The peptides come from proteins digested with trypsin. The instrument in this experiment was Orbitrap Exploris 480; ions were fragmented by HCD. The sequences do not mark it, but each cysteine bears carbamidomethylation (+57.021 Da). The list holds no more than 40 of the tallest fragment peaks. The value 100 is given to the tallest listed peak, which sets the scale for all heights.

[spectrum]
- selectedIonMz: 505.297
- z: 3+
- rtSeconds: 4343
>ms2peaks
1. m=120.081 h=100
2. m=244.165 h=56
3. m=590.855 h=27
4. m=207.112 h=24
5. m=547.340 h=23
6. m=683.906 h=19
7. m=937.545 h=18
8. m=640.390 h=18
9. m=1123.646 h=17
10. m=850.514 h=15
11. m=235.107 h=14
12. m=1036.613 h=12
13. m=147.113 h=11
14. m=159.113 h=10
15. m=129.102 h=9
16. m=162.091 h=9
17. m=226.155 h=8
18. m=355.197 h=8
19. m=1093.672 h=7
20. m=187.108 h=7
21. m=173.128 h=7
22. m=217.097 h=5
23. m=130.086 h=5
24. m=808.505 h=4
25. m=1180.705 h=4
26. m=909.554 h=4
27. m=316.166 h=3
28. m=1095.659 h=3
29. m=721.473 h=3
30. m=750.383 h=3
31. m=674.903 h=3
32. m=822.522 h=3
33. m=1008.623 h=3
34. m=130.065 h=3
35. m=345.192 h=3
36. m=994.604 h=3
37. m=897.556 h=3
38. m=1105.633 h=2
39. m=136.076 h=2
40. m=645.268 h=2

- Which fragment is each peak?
  120.081 is Imm-F, 129.102 is y(1)-H2O, 130.086 is y(1)-NH3, 147.113 is y(1), 187.108 is y(3) 2+, 207.112 is a(2), 217.097 is b(2)-H2O, 226.155 is y(2)-H2O, 235.107 is b(2), 244.165 is y(2), 316.166 is b(3)-H2O, 355.197 is y(3)-H2O, 547.340 is y(10) 2+, 590.855 is y(11) 2+, 640.390 is y(12) 2+, 674.903 is y(13)-H2O 2+, 683.906 is y(13) 2+, 897.556 is y(8), 1093.672 is y(10), 1180.705 is y(11)

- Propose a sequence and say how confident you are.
  FSVSPVVRVAVEPK
How sure: 0.99